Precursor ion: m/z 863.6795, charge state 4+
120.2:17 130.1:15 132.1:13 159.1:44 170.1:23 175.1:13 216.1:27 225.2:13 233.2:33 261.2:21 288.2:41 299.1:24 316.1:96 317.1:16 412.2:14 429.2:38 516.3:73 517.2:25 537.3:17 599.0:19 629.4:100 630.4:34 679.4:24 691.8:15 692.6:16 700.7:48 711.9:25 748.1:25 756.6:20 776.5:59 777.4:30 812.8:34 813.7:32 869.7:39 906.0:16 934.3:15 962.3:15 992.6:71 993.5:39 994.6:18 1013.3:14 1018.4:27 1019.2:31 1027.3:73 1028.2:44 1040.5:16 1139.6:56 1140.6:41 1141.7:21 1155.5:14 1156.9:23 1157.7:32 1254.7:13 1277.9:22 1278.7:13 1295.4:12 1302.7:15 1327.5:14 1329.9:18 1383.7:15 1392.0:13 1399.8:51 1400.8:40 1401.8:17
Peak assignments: 629.4 y5; 316.1 b2; 516.3 y4; 1027.3 b17(2+); 992.6 y8; 776.5 y6; 1139.6 y9; 1399.8 y11; 700.7 y11(2+); 159.1 immonium W; 1140.6 y9+i; 288.2 y2 or a2; 1400.8 y11+i; 993.5 y8+i; 429.2 b3; 630.4 y5+i; 777.4 y6+i; 517.2 y4+i; 120.2 immonium F; 906.0 b15(2+); 1302.7 y10; 962.3 b16(2+); 1327.5 y22(2+); 175.1 y1; 1392.0 y23(2+); 1295.4 b21(2+)
Best match: WELLQQVDTSTRTHN(deam)LEPYFESFINNLR
Estimated probability: 0.45
Lower-ranked matches: WELLQQ(deam)VDTSTRTHNLEPYFESFINNLR (0.25); WELLQ(deam)QVDTSTRTHNLEPYFESFINNLR (0.20)
The site of the modification is ambiguous.
Protein's organism: Homo sapiens

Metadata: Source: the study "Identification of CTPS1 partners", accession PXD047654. Source organism: Homo sapiens. The sample: strain: HEK293T; material: cells; extract: GFP-Trap immunoprecipitate, on-bead tryptic digest. For digestion, trypsin was used. Measured on Orbitrap Fusion (HCD). Low-resolution MS/MS; allow 0.5 m/z on fragment masses.